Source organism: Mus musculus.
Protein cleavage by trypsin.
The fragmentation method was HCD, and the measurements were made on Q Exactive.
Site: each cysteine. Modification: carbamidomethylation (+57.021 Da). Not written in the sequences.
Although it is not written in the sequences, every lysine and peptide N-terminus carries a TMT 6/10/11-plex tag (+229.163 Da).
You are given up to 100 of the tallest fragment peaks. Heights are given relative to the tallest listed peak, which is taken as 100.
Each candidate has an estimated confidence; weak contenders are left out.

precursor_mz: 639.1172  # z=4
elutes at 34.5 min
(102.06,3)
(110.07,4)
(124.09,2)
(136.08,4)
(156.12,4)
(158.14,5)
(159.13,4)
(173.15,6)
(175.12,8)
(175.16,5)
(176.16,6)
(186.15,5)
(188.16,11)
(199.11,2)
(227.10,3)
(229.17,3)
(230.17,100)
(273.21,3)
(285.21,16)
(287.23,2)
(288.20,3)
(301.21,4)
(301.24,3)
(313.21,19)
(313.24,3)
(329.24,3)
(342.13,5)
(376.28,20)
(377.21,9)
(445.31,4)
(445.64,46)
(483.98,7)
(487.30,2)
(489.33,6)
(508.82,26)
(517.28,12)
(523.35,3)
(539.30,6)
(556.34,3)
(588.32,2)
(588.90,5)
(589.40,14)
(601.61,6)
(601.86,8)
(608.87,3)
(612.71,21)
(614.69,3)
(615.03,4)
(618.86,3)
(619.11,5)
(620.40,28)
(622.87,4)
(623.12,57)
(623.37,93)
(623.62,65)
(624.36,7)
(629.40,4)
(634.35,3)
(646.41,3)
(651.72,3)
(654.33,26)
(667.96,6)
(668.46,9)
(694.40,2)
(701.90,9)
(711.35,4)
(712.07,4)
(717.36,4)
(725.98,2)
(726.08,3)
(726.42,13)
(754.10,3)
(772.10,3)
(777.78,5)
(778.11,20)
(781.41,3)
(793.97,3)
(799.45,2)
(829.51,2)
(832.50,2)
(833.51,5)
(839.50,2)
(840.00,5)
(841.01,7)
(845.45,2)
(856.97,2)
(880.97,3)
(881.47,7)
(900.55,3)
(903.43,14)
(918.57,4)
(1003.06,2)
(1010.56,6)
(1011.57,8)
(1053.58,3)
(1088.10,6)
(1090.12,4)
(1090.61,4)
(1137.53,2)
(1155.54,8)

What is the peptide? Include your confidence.
M[Oxidation]PEDGLSEDKKPFK
Estimated probability: 99%

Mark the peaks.
Imm-E 102.06; intact tag 230.17; y1 376.28; b1 377.21; y5+++ 445.64; y6+++ 483.98; y4++ 489.33; y2 523.35; b3-CH4SO 539.30; y10+++ 612.71; y3 620.40; prec-CH4SO++++ 623.12; prec-CH4SO++++ 13C 623.37; prec-CH4SO++++ 13C2 623.62; b4-CH4SO 654.33; y5++ 667.96; y5++ 13C 668.46; y13+++ 726.42; y8++ 833.51; y10++ 918.57; b9-CH4SO 1155.54

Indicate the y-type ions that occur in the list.
y1, y2, y3, y4, y5, y6, y8, y10 and y13.

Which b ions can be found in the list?
b1.

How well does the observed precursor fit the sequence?
From the calculated m/z, 639.1156, an error of +2.6 ppm follows.